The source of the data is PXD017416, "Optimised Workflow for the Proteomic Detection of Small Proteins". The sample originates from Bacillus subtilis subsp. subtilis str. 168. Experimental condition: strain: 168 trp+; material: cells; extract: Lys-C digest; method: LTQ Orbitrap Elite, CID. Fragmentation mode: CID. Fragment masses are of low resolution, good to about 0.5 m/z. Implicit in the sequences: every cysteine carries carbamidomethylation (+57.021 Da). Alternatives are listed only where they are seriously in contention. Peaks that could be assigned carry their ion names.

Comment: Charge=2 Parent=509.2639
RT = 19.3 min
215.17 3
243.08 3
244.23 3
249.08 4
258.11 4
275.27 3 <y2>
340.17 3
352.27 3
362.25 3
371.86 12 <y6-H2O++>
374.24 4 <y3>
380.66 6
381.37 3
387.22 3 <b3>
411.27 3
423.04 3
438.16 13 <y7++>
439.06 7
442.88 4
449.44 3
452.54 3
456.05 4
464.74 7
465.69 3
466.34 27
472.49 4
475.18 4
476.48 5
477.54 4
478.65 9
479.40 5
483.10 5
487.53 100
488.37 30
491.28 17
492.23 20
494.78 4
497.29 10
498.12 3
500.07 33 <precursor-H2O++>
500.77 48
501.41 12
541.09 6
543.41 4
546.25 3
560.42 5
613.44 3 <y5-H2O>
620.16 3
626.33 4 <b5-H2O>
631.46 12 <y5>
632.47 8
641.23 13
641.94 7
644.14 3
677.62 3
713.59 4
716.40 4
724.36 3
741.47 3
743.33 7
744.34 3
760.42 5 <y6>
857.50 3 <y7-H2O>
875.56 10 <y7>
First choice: [Carbamyl]-VDEEQVKK
Estimated confidence: 0.85
Could also be: something else (0.15)
Mods: carbamylation on the N-terminus | Chemical formula: C42H72N12O17 | Calculated mass: 1016.5138 Da | Precursor error: -0.6 ppm | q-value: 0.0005 | Protein's organism: Bacillus subtilis | Order taken from the database: E4-Q5